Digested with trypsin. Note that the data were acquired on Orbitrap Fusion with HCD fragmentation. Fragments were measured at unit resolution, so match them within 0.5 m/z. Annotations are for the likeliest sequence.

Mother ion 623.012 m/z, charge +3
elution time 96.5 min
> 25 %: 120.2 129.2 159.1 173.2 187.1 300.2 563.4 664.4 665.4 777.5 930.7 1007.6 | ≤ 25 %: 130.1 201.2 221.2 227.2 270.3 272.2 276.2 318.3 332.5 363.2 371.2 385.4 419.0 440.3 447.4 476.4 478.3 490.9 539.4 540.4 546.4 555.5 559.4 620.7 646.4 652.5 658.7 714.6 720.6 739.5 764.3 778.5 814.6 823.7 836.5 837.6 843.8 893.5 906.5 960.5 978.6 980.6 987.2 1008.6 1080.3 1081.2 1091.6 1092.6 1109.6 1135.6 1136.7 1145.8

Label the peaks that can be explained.
a2 159.1
y6 664.4
b2 187.1
y5 563.4
y7 777.5
y6 13C 665.4
b3 300.2
F immonium 120.2
y9 1007.6
a3 272.2
y2 276.2
y8 906.5
y3 363.2
y7 13C 778.5
y4 476.4
y6-H2O 646.4
y9 13C 1008.6
y10 1135.6
y10 13C 1136.7

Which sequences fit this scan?
SVLLATFQTELTSLSTR (99%)

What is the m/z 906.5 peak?
m/z 906.5 = y8; the last 8 residues (ELTSLSTR), charge 1+.

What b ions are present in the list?
b2 and b3.

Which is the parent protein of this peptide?
A-kinase anchor protein 9 (Akap9, Q70FJ1), residues 2932 to 2948.